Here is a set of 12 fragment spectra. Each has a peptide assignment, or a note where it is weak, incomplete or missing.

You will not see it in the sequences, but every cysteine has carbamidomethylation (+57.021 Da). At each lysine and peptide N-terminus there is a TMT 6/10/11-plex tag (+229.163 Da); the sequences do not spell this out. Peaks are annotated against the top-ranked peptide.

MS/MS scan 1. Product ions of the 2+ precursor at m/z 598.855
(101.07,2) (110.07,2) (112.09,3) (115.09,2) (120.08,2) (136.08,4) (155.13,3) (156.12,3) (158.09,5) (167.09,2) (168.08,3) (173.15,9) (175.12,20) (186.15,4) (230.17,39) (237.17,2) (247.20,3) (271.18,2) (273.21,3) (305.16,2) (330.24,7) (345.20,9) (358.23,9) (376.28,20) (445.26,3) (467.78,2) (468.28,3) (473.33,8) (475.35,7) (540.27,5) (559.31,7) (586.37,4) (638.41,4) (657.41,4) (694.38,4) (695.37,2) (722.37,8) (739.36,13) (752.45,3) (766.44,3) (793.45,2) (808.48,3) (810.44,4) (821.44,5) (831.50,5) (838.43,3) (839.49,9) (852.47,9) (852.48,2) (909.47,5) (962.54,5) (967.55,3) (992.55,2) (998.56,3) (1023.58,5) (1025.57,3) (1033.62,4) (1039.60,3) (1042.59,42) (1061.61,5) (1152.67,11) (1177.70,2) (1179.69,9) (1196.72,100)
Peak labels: no ion series assigned
Rank 1: unassigned

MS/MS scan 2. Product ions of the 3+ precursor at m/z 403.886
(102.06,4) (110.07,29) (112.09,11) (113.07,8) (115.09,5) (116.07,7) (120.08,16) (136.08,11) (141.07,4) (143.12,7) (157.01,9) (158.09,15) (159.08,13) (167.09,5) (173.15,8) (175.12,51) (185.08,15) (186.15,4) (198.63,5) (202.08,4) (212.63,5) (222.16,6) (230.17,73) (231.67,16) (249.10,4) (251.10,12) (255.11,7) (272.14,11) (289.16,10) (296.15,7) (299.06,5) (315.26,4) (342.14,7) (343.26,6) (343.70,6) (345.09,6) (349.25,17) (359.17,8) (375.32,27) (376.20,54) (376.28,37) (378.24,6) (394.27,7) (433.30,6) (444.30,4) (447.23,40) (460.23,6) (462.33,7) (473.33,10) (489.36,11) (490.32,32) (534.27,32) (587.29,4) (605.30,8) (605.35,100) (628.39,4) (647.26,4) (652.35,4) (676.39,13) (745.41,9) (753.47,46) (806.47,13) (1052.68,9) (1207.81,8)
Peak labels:
112.09: immonium R-NH3
120.08: immonium F
141.07: internal AS-H2O
158.09: y1-NH3
159.08: internal AS
175.12: y1
202.08: internal SN
230.17: intact tag
272.14: y2-NH3
289.16: y2
349.25: a1
359.17: y3-NH3
376.20: y3
447.23: y4
462.33: a2
490.32: b2
534.27: y5
587.29: y6-H2O
605.30: y6
605.35: b3
676.39: b4
745.41: b5-H2O
Rank 1: FIDASASNR (secure, 98%)
Elemental formula: C49[13C]4H85N14[15N]O17
Cleavages seen: 7 of 8
Organism: Cupriavidus necator

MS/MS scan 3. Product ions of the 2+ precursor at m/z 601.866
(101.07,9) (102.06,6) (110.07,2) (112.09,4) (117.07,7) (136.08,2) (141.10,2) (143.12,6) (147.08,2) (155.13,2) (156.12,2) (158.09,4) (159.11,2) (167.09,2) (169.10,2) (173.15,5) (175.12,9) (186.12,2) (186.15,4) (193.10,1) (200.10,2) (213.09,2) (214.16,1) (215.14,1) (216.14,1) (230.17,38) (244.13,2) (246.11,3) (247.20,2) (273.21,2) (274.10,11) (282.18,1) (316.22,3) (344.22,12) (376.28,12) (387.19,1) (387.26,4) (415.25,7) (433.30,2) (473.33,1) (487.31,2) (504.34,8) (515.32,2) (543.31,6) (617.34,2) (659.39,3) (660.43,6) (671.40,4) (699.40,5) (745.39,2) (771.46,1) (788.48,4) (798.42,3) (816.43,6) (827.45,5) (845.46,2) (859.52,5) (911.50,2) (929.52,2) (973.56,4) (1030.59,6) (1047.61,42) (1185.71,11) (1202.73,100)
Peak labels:
101.07: immonium Q
230.17: intact tag
316.22: a1
344.22: b1
376.28: y1
387.26: a2
415.25: b2
487.31: y2-NH3
504.34: y2
515.32: a3
543.31: b3
660.43: y4
671.40: a5
699.40: b5
771.46: y5-NH3
788.48: y5
827.45: b6
859.52: y6
1202.73: precursor
Rank 1: NAQGVQK (favoured, 65%)

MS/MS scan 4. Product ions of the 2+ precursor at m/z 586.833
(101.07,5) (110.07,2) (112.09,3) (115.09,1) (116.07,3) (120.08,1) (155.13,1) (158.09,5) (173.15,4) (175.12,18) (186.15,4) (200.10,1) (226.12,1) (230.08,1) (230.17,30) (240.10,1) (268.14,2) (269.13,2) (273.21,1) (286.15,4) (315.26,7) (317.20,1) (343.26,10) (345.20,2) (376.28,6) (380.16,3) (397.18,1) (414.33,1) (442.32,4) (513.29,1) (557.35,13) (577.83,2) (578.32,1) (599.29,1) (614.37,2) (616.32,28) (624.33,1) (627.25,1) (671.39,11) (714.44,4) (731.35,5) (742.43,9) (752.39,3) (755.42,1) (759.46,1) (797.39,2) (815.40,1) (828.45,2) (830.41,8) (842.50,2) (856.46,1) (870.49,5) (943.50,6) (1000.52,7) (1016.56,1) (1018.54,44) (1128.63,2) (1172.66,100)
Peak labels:
101.07: immonium Q
112.09: immonium R-NH3
158.09: y1-NH3
175.12: y1
230.08: internal DGG
230.17: intact tag
286.15: y2-NH3
315.26: a1
343.26: b1
414.33: a2
442.32: b2
557.35: b3
577.83: precursor-H2O^2
578.32: precursor-NH3^2
599.29: y6-NH3
614.37: b4
616.32: y6
671.39: b5
714.44: a6
731.35: y7
742.43: b6
830.41: y8
842.50: a7
870.49: b7
1172.66: precursor
Rank 1: LVDGGAQQR (secure, 99%)
Elemental formula: C46[13C]4H86N15[15N]O16
Cleavages seen: 8 of 8

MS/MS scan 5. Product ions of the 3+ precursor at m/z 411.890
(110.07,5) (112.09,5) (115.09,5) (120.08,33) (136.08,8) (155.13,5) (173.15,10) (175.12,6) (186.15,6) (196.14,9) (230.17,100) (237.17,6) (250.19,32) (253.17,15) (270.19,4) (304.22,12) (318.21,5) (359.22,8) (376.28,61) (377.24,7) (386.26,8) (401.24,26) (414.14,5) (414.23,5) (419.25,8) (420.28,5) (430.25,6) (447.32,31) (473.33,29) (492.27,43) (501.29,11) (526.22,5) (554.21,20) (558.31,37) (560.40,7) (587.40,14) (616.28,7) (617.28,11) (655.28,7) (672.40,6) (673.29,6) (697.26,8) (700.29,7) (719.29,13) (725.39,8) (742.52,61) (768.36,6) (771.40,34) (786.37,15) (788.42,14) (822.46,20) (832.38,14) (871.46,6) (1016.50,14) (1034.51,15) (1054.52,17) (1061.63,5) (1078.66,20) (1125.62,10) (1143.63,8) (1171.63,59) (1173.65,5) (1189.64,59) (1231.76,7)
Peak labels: no ion series assigned
Rank 1: no reliable match

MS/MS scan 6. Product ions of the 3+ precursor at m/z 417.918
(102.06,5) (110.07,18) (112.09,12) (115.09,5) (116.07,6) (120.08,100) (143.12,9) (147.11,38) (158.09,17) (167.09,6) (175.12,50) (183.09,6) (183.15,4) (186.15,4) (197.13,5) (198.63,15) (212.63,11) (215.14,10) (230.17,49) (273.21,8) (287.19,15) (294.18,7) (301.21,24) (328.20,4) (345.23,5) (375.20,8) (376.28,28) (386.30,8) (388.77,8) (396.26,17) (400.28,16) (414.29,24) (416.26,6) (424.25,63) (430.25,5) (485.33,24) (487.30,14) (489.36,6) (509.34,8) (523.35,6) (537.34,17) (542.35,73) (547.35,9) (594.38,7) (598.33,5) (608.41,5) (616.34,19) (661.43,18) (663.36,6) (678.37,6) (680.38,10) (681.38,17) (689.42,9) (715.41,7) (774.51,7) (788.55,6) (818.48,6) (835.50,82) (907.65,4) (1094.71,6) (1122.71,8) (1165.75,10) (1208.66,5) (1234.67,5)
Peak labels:
102.06: immonium E
110.07: immonium H
112.09: immonium R-NH3
158.09: y1-NH3
175.12: y1
212.63: b2^2
230.17: intact tag
287.19: b1
328.20: y3-NH3
345.23: y3
396.26: a2
416.26: y4
424.25: b2
487.30: y5
509.34: a3
537.34: b3
598.33: y6-H2O
616.34: y6
715.41: y7
818.48: b6-H2O
Rank 1: GHLVEAAGLR (secure, 98%)
Elemental formula: C52[13C]4H95N16[15N]O15
Cleavages seen: 8 of 9
Organism: Cupriavidus necator

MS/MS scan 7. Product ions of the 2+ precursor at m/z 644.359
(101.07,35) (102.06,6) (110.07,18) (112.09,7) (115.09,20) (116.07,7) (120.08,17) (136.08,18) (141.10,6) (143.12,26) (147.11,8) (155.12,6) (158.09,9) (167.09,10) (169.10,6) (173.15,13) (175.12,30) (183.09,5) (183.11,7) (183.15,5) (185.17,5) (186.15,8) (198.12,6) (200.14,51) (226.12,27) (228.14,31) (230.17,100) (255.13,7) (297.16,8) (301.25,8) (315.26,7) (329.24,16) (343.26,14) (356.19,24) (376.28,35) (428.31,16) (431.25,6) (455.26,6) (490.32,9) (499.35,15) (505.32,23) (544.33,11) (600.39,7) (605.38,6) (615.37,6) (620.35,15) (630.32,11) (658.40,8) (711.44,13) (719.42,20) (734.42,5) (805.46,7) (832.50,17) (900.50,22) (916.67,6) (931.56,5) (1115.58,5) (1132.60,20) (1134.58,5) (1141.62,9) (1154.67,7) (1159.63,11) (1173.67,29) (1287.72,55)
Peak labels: no ion series assigned
Rank 1: no reliable match

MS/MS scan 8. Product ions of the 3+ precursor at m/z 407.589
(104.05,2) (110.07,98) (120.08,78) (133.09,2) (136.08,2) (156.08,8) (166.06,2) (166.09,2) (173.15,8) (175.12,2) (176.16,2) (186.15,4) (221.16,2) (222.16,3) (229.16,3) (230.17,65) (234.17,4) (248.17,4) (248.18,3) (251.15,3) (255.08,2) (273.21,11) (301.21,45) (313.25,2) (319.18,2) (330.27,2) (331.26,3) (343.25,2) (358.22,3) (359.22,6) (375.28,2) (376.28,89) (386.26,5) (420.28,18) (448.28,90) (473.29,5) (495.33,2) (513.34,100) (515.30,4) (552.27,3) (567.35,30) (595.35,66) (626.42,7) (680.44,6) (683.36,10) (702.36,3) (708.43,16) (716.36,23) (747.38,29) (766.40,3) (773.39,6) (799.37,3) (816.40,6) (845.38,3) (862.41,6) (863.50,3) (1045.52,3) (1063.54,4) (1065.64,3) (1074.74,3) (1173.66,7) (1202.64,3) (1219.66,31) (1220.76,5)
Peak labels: no ion series assigned
Rank 1: no peptide assigned

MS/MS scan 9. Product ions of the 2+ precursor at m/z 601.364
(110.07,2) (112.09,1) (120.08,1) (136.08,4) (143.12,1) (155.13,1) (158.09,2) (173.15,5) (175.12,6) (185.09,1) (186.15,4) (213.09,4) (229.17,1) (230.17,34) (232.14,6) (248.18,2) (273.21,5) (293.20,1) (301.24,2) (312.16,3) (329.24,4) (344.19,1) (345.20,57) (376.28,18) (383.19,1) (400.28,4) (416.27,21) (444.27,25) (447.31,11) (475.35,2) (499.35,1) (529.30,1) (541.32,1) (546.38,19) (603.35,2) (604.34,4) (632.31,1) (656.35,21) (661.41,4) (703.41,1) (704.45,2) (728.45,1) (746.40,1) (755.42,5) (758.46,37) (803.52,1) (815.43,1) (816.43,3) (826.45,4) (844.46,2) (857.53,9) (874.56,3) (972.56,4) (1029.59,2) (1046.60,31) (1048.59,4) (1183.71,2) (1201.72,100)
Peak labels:
185.09: internal PD-CO
213.09: internal PD
230.17: intact tag
312.16: internal VPD
345.20: b1
376.28: y1
383.19: internal PDVA
416.27: a2
444.27: b2
447.31: y2
541.32: b3
546.38: y3
656.35: b4
661.41: y4
755.42: b5
758.46: y5
826.45: b6
857.53: y6
1201.72: precursor
Rank 1: DVPDVAK (probable, 95%)
Elemental formula: C48[13C]8H94N10[15N]2O16
Cleavages seen: 6 of 6
Organism: Cupriavidus necator

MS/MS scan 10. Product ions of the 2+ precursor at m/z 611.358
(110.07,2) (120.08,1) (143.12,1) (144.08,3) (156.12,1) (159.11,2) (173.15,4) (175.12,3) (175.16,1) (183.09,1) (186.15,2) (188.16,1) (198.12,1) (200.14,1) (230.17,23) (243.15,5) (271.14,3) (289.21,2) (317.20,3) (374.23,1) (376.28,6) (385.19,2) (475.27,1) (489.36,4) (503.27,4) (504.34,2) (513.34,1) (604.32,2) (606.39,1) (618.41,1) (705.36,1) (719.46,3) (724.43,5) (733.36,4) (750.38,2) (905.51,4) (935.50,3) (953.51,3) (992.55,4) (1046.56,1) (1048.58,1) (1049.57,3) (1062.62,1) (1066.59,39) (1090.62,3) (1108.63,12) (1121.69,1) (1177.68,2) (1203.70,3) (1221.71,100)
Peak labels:
230.17: intact tag
289.21: a1
317.20: b1
374.23: b2
475.27: a3
489.36: y2
503.27: b3
604.32: b4
618.41: y3
705.36: a5
719.46: y4
733.36: b5
905.51: y6
1062.62: a6
1090.62: b6
1221.71: precursor
Rank 1: SGETEKL (probable, 85%)
Elemental formula: C47[13C]8H94N10[15N]2O18
Cleavages seen: 6 of 6
Organism: Cupriavidus necator

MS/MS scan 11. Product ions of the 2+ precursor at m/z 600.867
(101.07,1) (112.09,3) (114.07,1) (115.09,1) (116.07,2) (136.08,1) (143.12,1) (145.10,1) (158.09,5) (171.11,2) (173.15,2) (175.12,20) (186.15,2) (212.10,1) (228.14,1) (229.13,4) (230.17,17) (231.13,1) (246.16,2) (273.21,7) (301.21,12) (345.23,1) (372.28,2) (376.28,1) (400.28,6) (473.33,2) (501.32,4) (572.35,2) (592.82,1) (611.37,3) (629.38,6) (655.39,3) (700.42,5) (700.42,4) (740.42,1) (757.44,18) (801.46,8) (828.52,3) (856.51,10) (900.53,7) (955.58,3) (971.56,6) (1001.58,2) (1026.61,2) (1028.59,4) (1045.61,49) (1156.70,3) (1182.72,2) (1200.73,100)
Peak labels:
101.07: immonium Q
112.09: immonium R-NH3
158.09: y1-NH3
175.12: y1
228.14: internal AGV
229.13: y2-NH3
230.17: intact tag
246.16: y2
273.21: a1
301.21: b1
345.23: y3
372.28: a2
400.28: b2
473.33: a3
501.32: b3
572.35: y6
611.37: b4-H2O
629.38: b4
700.42: b5
740.42: b6-NH3
757.44: b6
801.46: y8
828.52: a7
856.51: b7
900.53: y9
955.58: b8
1026.61: b9
1200.73: precursor
Rank 1: AVTQAGVVAR (secure, 99%)
Elemental formula: C49[13C]4H94N15[15N]O15
Cleavages seen: 9 of 9
Organism: Cupriavidus necator

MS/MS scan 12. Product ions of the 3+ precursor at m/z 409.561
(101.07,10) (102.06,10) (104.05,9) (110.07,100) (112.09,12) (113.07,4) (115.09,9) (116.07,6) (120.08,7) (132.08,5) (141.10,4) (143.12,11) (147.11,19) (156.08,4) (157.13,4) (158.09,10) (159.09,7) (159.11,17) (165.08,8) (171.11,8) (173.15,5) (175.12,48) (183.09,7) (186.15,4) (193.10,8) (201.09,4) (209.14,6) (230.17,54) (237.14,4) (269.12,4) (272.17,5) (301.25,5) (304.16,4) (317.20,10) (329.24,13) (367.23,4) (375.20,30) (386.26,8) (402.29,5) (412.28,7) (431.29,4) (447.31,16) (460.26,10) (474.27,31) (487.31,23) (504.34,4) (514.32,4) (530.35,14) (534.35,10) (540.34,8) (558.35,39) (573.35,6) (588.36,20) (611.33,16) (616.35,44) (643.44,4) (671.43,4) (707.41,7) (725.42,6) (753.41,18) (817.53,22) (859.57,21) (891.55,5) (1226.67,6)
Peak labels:
102.06: immonium E
110.07: immonium H
112.09: immonium R-NH3
143.12: internal LG-CO
158.09: y1-NH3
171.11: internal LG
175.12: y1
201.09: internal AE
209.14: internal HV-CO
230.17: intact tag
237.14: internal HV
304.16: y2
317.20: b1
375.20: y3
402.29: a2
412.28: b2-H2O
474.27: y4
487.31: b3
588.36: a4
611.33: y5
616.35: b4
725.42: a5
753.41: b5
1226.67: precursor
Rank 1: SLGEHVAER (secure, 99%)
Elemental formula: C49[13C]4H88N15[15N]O17
Cleavages seen: 7 of 8
Organism: Cupriavidus necator

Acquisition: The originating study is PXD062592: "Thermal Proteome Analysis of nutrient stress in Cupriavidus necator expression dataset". The sample comes from Cupriavidus necator H16. Proteins were digested with trypsin. The instrument used was Q Exactive. Fragment peaks have been charge-reduced to 1+ wherever their charge could be determined.